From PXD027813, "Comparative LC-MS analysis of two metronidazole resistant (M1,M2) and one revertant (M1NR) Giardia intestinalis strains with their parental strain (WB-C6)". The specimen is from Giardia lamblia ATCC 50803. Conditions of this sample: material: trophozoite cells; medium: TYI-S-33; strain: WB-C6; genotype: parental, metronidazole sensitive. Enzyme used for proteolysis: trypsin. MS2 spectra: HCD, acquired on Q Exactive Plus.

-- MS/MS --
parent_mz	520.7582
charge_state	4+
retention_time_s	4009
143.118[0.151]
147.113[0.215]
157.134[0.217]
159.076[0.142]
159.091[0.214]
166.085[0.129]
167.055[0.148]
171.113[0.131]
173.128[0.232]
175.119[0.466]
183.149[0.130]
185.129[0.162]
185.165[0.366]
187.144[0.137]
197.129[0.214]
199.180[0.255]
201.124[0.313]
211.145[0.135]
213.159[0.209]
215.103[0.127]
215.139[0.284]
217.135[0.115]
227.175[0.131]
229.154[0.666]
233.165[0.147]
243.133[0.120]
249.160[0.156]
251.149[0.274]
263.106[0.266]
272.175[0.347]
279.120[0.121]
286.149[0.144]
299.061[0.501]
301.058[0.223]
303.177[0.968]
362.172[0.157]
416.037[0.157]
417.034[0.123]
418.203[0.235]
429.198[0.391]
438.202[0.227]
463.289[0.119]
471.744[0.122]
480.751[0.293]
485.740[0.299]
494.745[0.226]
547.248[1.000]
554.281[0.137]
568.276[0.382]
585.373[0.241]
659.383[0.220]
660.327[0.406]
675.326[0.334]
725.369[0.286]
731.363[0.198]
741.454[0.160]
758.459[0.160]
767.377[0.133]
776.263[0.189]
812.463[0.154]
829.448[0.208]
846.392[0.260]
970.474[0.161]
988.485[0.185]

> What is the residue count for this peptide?
The peptide has 18 residues.

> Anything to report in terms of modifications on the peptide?
Negative.

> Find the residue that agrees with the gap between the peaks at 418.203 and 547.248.
The gap comes to 129.045. The residue that fits is glutamate (E), residue mass 129.043.

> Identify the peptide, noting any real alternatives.
1) IHTPHDSSIFVDAIEDQR, probability 99%

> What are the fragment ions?
175.119: y1 +R
303.177: y2 +Q
418.203: y3 +D
547.248: y4 +E
660.327: y5 +I
731.363: y6 +A
846.392: y7 +D
251.149: b2 +IH
438.202: b8 2+
988.485: b9 +I
494.745: b9 2+
568.276: b10 2+ +F
675.326: b12 2+ +VD
767.377: b14 2+ +AI
286.149: y2-NH3
429.198: b8-H2O 2+
970.474: b9-H2O
485.740: b9-H2O 2+
157.134: internal-AI-CO
173.128: internal-SI-CO
185.129: internal-AI
201.124: internal-SI
215.103: internal-VD
215.139: internal-IE-CO
243.133: internal-IE
362.172: internal-FVD

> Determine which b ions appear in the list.
b2, b8, b9, b10, b12 and b14.

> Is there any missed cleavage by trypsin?
No, none.